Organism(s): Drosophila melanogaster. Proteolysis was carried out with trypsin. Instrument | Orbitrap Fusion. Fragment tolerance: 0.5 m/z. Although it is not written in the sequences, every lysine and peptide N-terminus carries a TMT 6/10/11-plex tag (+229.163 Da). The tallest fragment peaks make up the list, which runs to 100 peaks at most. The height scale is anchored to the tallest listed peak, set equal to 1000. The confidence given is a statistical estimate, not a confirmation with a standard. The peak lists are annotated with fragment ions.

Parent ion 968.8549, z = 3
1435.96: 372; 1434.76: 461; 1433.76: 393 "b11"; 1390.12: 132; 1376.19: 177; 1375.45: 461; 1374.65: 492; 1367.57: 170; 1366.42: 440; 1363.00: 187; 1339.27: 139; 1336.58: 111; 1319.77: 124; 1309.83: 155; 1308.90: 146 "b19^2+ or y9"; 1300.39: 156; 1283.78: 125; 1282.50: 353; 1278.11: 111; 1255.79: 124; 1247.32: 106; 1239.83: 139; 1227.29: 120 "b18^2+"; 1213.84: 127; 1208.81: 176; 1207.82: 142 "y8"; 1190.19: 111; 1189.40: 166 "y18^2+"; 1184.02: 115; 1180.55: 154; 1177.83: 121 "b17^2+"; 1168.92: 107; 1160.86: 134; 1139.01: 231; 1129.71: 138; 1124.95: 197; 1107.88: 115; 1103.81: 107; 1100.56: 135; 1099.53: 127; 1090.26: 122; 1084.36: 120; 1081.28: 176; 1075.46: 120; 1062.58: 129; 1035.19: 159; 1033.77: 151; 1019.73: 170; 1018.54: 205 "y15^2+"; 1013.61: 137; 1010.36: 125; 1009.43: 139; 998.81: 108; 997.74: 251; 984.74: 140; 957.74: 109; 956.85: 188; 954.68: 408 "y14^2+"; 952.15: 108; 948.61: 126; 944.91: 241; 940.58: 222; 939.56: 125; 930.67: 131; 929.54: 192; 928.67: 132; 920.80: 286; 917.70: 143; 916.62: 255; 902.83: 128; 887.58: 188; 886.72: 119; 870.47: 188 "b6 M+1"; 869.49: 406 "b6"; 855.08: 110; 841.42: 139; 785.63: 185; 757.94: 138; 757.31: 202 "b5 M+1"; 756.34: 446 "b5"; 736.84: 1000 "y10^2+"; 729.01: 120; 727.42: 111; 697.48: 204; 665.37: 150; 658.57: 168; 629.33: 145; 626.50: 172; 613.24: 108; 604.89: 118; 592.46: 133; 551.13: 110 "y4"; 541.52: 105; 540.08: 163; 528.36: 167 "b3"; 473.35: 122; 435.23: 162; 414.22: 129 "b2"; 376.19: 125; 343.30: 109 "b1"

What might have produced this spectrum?
IANEVLQTGYDYTEGKIVYNR (99%)

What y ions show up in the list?
y4, y8, y10, y14, y15 and y18.

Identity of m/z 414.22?
That's b2 at m/z 414.22, in other words the first 2 residues (IA), charge 1+.

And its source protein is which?
ATP synthase subunit gamma, mitochondrial (ATPsyngamma, O01666), residues 168 to 188.